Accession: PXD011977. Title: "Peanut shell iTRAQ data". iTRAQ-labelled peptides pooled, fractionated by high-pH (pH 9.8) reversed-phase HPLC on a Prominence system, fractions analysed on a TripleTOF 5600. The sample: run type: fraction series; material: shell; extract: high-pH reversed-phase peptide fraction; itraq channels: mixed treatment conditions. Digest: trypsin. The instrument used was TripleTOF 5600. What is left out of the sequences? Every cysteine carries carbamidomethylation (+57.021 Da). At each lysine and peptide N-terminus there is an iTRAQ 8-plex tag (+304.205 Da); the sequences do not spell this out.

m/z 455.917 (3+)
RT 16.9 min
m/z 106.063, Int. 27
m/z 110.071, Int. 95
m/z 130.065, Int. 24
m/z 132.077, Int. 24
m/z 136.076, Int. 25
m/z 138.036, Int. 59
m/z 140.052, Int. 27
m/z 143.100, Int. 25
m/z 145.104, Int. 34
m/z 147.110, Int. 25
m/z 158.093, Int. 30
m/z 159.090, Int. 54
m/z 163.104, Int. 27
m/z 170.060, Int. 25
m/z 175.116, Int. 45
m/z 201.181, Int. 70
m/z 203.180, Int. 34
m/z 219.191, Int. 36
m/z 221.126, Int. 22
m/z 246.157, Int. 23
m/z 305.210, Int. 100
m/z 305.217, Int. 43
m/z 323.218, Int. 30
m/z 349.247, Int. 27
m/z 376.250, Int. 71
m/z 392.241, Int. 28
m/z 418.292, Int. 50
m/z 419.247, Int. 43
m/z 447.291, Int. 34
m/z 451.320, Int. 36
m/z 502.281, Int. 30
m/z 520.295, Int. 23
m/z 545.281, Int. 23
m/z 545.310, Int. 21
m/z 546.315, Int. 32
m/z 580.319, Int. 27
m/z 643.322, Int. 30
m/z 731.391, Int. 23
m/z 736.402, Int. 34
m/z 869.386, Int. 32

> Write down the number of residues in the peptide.
Length: 10 residues.

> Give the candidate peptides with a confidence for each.
ATSAWGLEAR (confident)

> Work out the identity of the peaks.
175.116 = y1, 246.157 = y2, 545.310 = y5, 731.391 = y6, 376.250 = b1, 158.093 = y1-NH3, 546.315 = b3-H2O, 159.090 = imm. W

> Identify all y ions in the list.
y1, y2, y5 and y6.